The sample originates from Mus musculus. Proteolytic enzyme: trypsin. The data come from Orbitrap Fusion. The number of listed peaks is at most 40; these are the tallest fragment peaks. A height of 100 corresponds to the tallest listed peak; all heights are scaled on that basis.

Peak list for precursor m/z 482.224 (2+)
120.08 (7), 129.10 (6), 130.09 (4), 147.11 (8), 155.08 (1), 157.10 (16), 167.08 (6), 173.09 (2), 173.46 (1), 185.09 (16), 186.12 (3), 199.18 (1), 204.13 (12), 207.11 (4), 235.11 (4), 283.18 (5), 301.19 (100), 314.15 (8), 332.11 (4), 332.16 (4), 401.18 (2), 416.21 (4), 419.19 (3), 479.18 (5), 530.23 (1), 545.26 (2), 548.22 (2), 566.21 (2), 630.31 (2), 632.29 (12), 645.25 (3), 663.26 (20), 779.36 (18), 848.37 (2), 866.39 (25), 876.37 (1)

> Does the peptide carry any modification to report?
The answer is no.

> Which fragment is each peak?
ion	m/z
y1	147.11
y2	204.13
y3	301.19
y4	416.21
y5	545.26
y6	632.29
y7	779.36
y8	866.39
b2	185.09
b3	332.16
b4	419.19
b6	663.26
y1-H2O	129.10
y1-NH3	130.09
y2-H2O	186.12
y3-H2O	283.18
y8-H2O	848.37
b2-H2O	167.08
b3-H2O	314.15
b4-H2O	401.18
b5-H2O	530.23
b6-H2O	645.25
a2	157.10
internal PG	155.08
internal SF-CO	207.11
internal SF	235.11
internal SED	332.11
internal FSED	479.18
F immonium	120.08

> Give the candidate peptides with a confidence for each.
PSFSEDPGK, 99%